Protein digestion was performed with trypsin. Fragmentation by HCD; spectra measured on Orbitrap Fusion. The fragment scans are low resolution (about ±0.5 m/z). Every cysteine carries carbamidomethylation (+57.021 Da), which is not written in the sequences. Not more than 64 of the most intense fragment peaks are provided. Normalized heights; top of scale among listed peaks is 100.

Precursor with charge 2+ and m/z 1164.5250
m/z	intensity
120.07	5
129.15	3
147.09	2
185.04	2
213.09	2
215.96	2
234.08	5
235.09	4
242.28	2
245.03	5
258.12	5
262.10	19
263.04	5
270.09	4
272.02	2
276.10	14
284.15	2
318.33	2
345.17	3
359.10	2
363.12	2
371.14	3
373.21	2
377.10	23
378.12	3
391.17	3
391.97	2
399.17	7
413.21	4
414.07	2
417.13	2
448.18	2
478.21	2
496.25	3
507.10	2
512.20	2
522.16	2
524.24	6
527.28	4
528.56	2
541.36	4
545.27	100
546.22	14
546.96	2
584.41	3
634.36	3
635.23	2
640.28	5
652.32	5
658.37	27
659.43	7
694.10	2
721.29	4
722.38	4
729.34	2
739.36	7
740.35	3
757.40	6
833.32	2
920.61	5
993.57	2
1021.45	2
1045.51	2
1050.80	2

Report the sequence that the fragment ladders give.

The precursor has m/z 1164.5250 and charge 2+, which gives a neutral mass of 2327.035 Da.

Here is the y series, read from the C-terminus and starting from water plus a proton (19.018):
y1 147.09: +128.07 = K/Q
y2 276.10: +129.01 = E
y3 391.17: +115.07 = D
y4 448.18: +57.01 = G
y5 545.27: +97.09 = P
y6 658.37: +113.10 = L/I
y7 757.40: +99.03 = V
y8 920.61: +163.21 = Y
How far from the last y ion to MH+? 1407.43 = a gap, left open

Reading the b ions from the N-terminus, with a proton (1.007) as the start:
b2 262.10: +261.09 = tentatively C(+57.02) + T, or F + N, or M(+15.99) + N, order unknown
b3 377.10: +115.00 = D
b4 524.24: +147.14 = F
b5 652.32: +128.08 = K/Q
b6 739.36: +87.04 = S

The complement of y 920.61 lies 669.08 from b 739.36: a gap, left open

What the steps support is <261.09>DF(K/Q)S<669.08>YVLPGDE(K/Q); they leave the rest open. Leu and Ile weigh the same, so both are written L.

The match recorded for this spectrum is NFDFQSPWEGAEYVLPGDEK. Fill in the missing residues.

261.09: NF, 261.111 by calculation
669.08: PWEGAE, 669.276 by calculation
Total: 2327.038 Da calculated, 2327.035 Da from the precursor.

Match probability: 0.99
Assigned peaks: imm(F) at 120.07; y1-H2O at 129.15; y1 at 147.09; a2 at 234.08; b2-NH3 at 245.03; y2-H2O at 258.12; b2 at 262.10; y2 at 276.10; b3-H2O at 359.10; y3-H2O at 373.21; b3 at 377.10; b3 M+1 at 378.12; y3 at 391.17; y4 at 448.18; a4 at 496.25; b4 at 524.24; y5-H2O at 527.28; y5 at 545.27; y5 M+1 at 546.22; b5-H2O at 634.36; b5 at 652.32; y6 at 658.37; y6 M+1 at 659.43; b6-H2O at 721.29; b6 at 739.36; y7 at 757.40; y8 at 920.61